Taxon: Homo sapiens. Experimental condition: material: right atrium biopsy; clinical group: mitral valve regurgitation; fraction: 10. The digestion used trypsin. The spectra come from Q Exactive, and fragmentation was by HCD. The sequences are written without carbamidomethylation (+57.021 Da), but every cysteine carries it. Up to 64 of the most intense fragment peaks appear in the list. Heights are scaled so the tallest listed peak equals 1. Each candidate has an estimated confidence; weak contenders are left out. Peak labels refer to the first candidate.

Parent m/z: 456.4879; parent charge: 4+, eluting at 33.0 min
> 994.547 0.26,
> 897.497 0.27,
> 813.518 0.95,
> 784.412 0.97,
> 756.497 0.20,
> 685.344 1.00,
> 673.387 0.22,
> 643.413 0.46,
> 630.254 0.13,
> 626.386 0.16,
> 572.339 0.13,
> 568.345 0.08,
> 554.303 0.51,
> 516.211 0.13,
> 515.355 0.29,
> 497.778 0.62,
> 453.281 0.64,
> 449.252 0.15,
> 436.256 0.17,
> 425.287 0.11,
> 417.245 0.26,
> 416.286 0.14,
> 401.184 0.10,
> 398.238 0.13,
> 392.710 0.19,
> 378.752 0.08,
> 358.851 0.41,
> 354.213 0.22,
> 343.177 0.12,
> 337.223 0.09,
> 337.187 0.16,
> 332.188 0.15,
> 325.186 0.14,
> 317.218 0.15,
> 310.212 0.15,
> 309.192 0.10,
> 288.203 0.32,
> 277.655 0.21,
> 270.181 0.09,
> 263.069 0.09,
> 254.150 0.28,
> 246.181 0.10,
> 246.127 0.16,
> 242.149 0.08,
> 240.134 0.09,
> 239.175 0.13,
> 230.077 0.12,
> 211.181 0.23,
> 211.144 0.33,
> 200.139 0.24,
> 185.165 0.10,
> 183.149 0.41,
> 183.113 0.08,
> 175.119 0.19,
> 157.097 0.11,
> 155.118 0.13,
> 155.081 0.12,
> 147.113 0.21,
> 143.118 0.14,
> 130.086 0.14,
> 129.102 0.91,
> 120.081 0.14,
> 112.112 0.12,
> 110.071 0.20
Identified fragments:
| m/z | ion |
|---|---|
| 175.119 | y1 +R |
| 288.203 | y2 +L |
| 417.245 | y3 +Q(deam) |
| 554.303 | y4 +H |
| 277.655 | y4++ |
| 685.344 | y5 +M |
| 343.177 | y5++ |
| 784.412 | y6 +V |
| 392.710 | y6++ |
| 897.497 | y7 +L |
| 449.252 | y7++ |
| 994.547 | y8 +P |
| 497.778 | y8++ |
| 332.188 | y8+++ |
| 200.139 | b2 +KA |
| 354.213 | b4 +PG |
| 453.281 | b5 +V |
| 183.113 | b2-NH3 |
| 337.187 | b4-NH3 |
| 436.256 | b5-NH3 |
| 425.287 | a5 |
| 129.102 | internal-GV-CO |
| 155.081 | internal-PG |
| 157.097 | internal-GV |
| 183.149 | internal-PL-CO |
| 211.144 | internal-PL |
| 230.077 | internal-DN |
| 254.150 | internal-PGV |
| 263.069 | internal-M(ox)D |
| 310.212 | internal-PLV |
| 325.186 | internal-NPL |
| 401.184 | internal-PGVM(ox) |
| 516.211 | internal-PGVM(ox)D |
| 630.254 | internal-PGVM(ox)DN |
| 110.071 | imm(H) |
Likeliest peptide: KAPGVM(ox)DNPLVMHQ(deam)LR
Confidence in the match: 99%
Calculated mass: 1821.9230 Da
Intensity explained: 65%
Bonds covered: 11 of 15
Protein: Myosin-6 (MYH6, P13533)
Order not shown by the fragments: K1-A2, P3-G4, M6-N8